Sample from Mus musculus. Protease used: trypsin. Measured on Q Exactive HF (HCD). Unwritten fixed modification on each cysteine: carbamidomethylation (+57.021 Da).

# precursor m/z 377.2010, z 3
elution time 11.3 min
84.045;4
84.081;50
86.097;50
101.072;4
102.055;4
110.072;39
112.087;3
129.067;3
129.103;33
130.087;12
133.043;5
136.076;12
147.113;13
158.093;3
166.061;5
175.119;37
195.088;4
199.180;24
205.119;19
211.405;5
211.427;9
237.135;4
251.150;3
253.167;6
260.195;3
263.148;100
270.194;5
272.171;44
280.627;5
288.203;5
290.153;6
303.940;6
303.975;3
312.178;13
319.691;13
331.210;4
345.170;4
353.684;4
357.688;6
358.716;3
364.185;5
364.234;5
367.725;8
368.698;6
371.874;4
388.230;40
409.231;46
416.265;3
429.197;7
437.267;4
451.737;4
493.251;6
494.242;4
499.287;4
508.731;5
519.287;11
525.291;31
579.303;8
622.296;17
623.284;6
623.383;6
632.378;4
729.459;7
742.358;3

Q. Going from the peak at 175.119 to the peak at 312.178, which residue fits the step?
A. That is a gap of 137.059, so it matches histidine (H) (residue mass 137.059).

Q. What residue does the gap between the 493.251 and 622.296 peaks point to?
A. The gap equals 129.045 and corresponds to glutamate (E), which has a residue mass of 129.043.

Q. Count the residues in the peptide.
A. Its length is 11 residues.

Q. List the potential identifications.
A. GAVHGAEVPHR (prob. 0.99)

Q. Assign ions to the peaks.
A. {"175.119": "y1", "312.178": "y2", "409.231": "y3", "205.119": "y3^2+", "451.737": "y8^2+", "129.067": "b2", "493.251": "b6", "622.296": "b7", "158.093": "y1-NH3", "101.072": "a2", "84.045": "imm(E-H2O)", "102.055": "imm(E)", "110.072": "imm(H)", "112.087": "imm(R-NH3)"}

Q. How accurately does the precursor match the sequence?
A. Error +2.1 ppm vs. calculated m/z 377.2002.

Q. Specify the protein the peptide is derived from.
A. Isoform 3 of Titin (Ttn, A2ASS6-3), residues 4707 to 4717.

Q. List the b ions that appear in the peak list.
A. b2, b6 and b7.

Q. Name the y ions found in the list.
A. y1, y2, y3 and y8.